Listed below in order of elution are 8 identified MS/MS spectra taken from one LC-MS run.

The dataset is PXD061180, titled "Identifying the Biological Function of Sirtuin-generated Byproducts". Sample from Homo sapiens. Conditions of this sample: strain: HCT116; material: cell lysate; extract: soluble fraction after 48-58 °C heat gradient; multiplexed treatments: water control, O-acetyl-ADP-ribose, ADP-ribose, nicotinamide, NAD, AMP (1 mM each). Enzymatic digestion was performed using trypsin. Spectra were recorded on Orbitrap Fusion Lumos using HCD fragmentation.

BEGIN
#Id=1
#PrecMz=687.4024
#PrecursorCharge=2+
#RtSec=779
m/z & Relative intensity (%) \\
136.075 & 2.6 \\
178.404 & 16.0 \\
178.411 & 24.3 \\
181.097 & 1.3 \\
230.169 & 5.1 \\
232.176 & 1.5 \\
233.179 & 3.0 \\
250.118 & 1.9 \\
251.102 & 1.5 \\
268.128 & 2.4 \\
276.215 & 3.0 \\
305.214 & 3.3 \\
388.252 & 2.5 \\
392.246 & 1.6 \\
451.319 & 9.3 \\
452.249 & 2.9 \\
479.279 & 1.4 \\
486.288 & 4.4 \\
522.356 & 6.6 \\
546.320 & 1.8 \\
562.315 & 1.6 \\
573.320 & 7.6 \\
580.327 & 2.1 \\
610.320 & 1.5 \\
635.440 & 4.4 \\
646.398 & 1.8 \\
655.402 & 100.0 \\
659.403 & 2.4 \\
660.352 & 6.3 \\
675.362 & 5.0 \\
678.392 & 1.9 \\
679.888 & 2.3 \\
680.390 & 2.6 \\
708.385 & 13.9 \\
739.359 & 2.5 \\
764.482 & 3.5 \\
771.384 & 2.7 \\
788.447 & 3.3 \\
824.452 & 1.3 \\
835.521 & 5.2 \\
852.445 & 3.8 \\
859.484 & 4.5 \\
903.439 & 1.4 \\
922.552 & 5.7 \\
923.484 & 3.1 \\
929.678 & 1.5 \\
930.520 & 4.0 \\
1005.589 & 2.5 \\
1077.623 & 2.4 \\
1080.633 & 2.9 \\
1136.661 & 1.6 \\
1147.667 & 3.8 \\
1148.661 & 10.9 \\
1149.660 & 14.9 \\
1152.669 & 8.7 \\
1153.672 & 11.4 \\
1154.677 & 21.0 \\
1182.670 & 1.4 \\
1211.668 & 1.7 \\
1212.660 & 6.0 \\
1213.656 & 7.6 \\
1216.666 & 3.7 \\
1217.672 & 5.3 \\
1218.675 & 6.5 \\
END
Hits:
1. (+304.21)-M(+15.99)SAELAK(+304.21) [fairly high, 90%]
Error: +1.5 ppm
Measured neutral mass: 1372.790 Da
Ions assigned: parent-CH4SO(2+) 655.402; y1 451.319; y2 522.356; y6 922.552; y5 835.521; b4-CH4SO 675.362; b6-CH4SO 859.484; y3 635.440; b5 852.445; y4 764.482; whole tag 305.214; b5-CH4SO 788.447; b6 923.484; b1 452.249; b4 739.359; parent-H2O(2+) 678.392; b3-CH4SO 546.320; b3 610.320; a5 824.452

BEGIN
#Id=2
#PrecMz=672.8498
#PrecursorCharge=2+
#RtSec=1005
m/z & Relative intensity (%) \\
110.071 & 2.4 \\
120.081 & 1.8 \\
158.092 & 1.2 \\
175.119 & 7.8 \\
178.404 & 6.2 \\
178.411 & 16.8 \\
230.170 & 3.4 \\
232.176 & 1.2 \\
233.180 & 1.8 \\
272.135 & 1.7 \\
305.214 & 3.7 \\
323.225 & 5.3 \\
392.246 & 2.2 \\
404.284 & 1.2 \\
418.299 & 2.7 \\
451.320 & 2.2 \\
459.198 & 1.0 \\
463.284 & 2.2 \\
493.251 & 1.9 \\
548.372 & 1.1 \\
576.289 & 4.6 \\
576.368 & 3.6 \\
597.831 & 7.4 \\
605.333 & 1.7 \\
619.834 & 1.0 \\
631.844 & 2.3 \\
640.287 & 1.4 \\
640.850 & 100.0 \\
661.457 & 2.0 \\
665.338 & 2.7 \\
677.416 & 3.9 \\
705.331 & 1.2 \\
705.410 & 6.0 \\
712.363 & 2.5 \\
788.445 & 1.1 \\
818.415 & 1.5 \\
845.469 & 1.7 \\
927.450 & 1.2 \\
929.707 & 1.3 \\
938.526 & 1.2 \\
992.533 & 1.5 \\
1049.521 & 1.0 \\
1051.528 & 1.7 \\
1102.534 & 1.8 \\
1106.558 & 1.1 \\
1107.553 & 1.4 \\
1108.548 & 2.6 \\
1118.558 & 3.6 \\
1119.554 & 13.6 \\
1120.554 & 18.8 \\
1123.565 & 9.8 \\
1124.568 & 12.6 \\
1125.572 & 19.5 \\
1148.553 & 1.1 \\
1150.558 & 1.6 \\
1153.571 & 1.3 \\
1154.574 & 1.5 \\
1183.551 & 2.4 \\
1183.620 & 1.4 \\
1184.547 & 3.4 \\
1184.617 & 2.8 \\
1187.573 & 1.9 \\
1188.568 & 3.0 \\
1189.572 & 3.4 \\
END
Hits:
1. (+304.21)-SALEM(+15.99)GFNR [fairly high, 90%]
Error: +1.7 ppm
Measured neutral mass: 1343.685 Da
Ions assigned: parent-CH4SO(2+) 640.850; y1 175.119; b4 705.410; y5-CH4SO 576.289; a4 677.416; whole tag 305.214; b3 576.368; b2 463.284; b1 392.246; y4 493.251; imm F 120.081; y2-NH3 272.135; b6-CH4SO 845.469; b7-CH4SO 992.533; y7-CH4SO 818.415; y5 640.287; y1-NH3 158.092; y6-CH4SO 705.331; a3 548.372; b5-CH4SO 788.445

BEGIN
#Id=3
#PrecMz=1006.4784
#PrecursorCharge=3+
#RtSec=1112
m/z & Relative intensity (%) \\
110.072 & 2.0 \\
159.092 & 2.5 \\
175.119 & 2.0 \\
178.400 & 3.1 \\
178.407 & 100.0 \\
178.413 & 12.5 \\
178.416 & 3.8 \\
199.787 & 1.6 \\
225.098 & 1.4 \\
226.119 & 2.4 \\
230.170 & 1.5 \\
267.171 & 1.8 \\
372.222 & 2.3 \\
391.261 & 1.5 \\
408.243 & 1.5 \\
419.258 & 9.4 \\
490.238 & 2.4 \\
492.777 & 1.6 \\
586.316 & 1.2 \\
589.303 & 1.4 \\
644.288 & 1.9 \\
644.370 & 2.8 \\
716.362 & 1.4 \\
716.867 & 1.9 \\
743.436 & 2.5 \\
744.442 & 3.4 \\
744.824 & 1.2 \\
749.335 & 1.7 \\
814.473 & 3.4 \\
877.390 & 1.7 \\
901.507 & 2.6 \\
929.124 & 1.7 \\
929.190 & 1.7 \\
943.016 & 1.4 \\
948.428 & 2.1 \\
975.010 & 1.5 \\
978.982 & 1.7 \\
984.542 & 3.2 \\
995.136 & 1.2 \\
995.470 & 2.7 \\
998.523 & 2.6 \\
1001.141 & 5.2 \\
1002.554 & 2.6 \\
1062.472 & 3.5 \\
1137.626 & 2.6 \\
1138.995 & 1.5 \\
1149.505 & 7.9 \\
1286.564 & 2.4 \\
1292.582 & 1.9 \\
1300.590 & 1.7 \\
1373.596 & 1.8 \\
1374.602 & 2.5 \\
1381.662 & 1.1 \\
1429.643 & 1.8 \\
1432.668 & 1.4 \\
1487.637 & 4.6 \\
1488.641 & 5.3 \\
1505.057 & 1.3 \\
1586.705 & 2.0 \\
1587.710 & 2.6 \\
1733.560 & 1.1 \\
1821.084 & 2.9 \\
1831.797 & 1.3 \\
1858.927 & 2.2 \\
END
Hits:
1. (+304.21)-NPQVASTWNEVNSHSNAQC(+57.02)VSNNR [high, 99%]
Error: +0.1 ppm
Measured neutral mass: 3016.413 Da
Ions assigned: b1 419.258; y10 1149.505; y13 M+1 1488.641; y13 1487.637; y9 1062.472; b5 814.473; b7-H2O 984.542; b3 644.370; b7 1002.554; y14 M+1 1587.710; b6 901.507; b4 743.436; imm W 159.092; y12 M+1 1374.602; y4 490.238; y11 1286.564; y8 948.428; y14 1586.705; imm H 110.072; y1 175.119; y12 1373.596; y7 877.390; y6 749.335; a1 391.261; y5 589.303

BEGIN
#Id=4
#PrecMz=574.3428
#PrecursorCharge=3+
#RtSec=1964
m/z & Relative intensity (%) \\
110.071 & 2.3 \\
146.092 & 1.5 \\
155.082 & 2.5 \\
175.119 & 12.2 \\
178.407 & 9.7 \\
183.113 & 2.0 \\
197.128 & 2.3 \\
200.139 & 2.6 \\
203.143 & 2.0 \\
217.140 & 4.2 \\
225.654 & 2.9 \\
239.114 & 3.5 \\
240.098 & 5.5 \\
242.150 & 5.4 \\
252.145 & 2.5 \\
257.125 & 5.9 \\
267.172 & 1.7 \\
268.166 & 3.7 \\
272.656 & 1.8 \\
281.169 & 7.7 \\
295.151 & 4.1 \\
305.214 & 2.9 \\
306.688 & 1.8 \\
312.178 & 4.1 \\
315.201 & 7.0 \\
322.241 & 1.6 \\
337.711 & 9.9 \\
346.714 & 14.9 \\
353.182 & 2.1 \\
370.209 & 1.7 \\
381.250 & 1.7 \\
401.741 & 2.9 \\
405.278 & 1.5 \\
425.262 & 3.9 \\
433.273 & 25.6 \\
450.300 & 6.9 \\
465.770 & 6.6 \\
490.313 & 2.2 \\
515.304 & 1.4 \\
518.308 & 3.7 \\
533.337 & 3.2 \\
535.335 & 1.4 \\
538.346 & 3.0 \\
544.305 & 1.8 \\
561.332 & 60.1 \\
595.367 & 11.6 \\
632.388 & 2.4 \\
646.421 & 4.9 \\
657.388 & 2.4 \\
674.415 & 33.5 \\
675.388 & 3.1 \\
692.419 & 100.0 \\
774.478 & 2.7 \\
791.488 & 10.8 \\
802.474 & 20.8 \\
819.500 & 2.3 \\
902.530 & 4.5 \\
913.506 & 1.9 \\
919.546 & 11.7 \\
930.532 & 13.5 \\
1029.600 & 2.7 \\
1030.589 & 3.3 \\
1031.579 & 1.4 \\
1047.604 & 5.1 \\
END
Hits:
1. (+304.21)-QQLQQVPGLLHR [high, 99%]
Error: -0.2 ppm
Measured neutral mass: 1720.007 Da
Ions assigned: y6 692.419; b2 561.332; b3 674.415; b1 433.273; b4 802.474; y6(2+) 346.714; b5 930.532; y1 175.119; y8 919.546; y5 595.367; y7 791.488; int. QQ 257.125; int. QL 242.150; y9 1047.604; a3 646.421; y2-NH3 295.151; y2 312.178; y3 425.262; int. PGL 268.166; int. PGLLH 518.308; a2 533.337; y6-NH3 675.388; y4 538.346; whole tag 305.214; b6 1029.600; a4 774.478; int. PG 155.082; b3-NH3 657.388; int. VP 197.128; imm H 110.071; b5-NH3 913.506; b2-NH3 544.305; int. QLQ 370.209; int. PGLL 381.250; a1 405.278

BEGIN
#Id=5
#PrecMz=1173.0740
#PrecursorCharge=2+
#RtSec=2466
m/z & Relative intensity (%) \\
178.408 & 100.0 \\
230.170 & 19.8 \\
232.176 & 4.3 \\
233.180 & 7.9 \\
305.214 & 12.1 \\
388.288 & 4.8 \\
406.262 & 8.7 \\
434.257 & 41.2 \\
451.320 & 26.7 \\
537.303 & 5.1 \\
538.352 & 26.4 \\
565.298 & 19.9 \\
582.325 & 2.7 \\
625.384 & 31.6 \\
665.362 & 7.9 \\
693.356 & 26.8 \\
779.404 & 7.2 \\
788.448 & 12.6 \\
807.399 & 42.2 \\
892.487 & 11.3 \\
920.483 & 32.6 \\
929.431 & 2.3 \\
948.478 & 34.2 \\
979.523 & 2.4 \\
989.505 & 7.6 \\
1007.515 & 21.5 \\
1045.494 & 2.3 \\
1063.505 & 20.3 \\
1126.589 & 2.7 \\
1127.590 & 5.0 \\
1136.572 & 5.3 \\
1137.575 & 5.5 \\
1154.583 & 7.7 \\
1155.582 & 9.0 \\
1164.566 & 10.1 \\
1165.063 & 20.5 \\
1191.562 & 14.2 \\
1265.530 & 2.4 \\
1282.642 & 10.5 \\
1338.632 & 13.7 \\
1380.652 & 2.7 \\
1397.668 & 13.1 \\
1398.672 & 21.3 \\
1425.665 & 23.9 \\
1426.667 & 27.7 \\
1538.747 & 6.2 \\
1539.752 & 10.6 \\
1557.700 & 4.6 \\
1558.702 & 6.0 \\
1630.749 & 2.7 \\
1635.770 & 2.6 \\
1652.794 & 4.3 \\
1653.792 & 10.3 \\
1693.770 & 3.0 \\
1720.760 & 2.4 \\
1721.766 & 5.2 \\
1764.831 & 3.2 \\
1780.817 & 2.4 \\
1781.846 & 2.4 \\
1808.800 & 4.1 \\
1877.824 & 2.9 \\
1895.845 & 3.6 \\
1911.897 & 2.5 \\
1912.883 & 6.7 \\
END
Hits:
1. (+304.21)-EMQNLSFQDC(+57.02)YSSK(+304.21) [high, 99%]
Error: +0.4 ppm
Measured neutral mass: 2344.133 Da
Ions assigned: b4 807.399; b1 434.257; y5 948.478; b5 920.483; y3 625.384; y9 M+1 1426.667; b3 693.356; y1 451.320; y2 538.352; y9 1425.665; b6 1007.515; b9 M+1 1398.672; parent-NH3(2+) M+1 1165.063; y6 1063.505; b2 565.298; y7 1191.562; y8 1338.632; b9 1397.668; y4 788.448; whole tag 305.214; a5 892.487; y10 M+1 1539.752; b8 1282.642; parent-NH3(2+) 1164.566; b7 M+1 1155.582; a1 406.262; a3 665.362; b7 1154.583; b6-H2O 989.505; a4 779.404; y10 1538.747; b10 M+1 1558.702; b7-H2O M+1 1137.575; b7-H2O 1136.572; a2 537.303; b10 1557.700; y11 1652.794; a7 1126.589; b9-NH3 1380.652; y11-NH3 1635.770; y13 1911.897; a6 979.523; b11 1720.760; y6-H2O 1045.494

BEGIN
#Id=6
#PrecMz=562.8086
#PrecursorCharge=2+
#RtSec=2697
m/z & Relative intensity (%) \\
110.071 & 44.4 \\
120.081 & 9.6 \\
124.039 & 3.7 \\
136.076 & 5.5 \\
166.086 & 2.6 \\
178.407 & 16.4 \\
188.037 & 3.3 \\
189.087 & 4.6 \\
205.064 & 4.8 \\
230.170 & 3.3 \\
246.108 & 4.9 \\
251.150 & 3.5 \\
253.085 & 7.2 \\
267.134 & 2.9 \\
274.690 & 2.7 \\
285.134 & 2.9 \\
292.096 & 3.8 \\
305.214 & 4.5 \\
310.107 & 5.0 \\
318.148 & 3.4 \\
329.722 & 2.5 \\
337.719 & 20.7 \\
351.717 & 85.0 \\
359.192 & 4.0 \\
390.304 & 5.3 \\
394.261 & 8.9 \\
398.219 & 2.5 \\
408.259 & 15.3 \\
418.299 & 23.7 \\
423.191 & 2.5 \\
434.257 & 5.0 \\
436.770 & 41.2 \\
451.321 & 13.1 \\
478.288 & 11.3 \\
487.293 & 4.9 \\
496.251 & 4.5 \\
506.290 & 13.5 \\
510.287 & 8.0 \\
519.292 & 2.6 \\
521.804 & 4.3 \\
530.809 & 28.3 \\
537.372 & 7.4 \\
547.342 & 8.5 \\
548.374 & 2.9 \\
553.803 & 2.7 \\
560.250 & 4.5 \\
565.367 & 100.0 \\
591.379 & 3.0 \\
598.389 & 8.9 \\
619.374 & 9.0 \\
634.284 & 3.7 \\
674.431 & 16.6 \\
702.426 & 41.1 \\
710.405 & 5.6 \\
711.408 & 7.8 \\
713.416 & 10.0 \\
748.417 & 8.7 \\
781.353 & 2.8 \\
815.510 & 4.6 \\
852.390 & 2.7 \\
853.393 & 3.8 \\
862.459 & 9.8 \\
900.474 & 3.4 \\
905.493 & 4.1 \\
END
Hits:
1. (+304.21)-LFHLGM(+15.99)S [high, 99%]
Error: +0.5 ppm
Measured neutral mass: 1123.603 Da
Ions assigned: b2 565.367; imm H 110.071; b5(2+) 436.770; b3 702.426; parent-CH4SO(2+) 530.809; b1 418.299; a3 674.431; b4(2+) 408.259; imm F 120.081; b6(2+) 510.287; a2 537.372; y2 253.085; a1 390.304; y3 310.107; y3-CH4SO 246.108; int. GM(+15.99) 205.064; b4 815.510; y2-CH4SO 189.087; y5-CH4SO 496.251; y5 560.250; whole tag 305.214; y4-CH4SO 359.192; y3-H2O 292.096; int. HL 251.150; int. LGM(+15.99) 318.148; int. FH 285.134; parent-H2O(2+) 553.803; y4 423.191; int. FHL 398.219

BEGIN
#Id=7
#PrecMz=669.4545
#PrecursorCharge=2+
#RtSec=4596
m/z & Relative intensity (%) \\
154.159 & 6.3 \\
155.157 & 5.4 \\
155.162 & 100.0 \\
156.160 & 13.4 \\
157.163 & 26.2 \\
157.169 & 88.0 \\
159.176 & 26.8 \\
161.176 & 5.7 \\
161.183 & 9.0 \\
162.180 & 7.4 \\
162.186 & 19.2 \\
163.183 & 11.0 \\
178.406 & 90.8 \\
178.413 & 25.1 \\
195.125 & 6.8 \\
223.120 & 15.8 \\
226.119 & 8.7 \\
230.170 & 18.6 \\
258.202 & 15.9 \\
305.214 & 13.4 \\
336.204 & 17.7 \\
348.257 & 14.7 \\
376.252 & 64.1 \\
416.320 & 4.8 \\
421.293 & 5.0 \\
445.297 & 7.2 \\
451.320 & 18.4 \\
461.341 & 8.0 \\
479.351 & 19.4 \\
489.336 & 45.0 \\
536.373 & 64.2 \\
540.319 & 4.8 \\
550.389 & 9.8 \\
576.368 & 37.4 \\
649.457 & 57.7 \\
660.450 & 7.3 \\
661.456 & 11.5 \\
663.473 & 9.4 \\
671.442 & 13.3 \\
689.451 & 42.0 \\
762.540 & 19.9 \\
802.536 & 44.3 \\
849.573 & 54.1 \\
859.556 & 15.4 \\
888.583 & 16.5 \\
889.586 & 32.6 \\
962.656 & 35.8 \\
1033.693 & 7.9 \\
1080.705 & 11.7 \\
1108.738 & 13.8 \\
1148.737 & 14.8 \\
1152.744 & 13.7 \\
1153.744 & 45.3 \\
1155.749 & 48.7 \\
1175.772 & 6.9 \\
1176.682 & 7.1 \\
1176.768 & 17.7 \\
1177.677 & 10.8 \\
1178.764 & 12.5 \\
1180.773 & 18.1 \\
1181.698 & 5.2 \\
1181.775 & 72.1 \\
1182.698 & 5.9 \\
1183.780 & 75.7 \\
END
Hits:
1. (+304.21)-AISVLVK(+304.21) [high, 98%]
Error: +0.4 ppm
Measured neutral mass: 1336.894 Da
Ions assigned: b1 376.252; y5 849.573; b2 489.336; b3 576.368; y6 962.656; y4 762.540; y1 451.320; a1 348.257; whole tag 305.214; y2 550.389; y3 663.473; a2 461.341; parent-H2O(2+) 660.450

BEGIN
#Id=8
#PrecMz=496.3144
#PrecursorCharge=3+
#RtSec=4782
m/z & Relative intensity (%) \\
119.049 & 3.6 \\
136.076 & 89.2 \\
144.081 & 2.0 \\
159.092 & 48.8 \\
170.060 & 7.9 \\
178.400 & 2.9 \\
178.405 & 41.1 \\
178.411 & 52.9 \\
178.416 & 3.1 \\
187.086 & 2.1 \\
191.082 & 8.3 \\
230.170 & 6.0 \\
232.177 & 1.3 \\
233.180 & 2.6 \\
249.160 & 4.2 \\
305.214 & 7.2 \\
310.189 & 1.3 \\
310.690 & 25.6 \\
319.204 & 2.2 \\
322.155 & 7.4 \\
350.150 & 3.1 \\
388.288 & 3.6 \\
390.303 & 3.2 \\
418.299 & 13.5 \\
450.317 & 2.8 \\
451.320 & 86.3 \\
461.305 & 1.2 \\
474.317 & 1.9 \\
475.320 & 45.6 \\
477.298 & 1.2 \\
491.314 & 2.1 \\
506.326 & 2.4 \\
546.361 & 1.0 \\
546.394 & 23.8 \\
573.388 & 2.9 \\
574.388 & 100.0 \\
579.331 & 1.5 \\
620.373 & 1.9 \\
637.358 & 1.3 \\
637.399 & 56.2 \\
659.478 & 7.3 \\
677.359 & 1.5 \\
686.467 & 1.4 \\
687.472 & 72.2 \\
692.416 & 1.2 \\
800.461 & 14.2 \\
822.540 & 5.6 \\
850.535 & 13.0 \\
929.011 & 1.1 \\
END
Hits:
1. (+304.21)-LGVLYWK(+304.21) [fairly high, 95%]
Error: +0.6 ppm
Measured neutral mass: 1485.921 Da
Ions assigned: b3 574.388; imm Y 136.076; y1 451.320; b4 687.472; y2 637.399; imm W 159.092; b2 475.320; y2-NH3(2+) 310.690; a3 546.394; y3 800.461; b1 418.299; b5 850.535; int. YW-CO 322.155; a4 659.478; whole tag 305.214; a5 822.540; a1 390.303; int. YW 350.150; y2(2+) 319.204; y2-NH3 620.373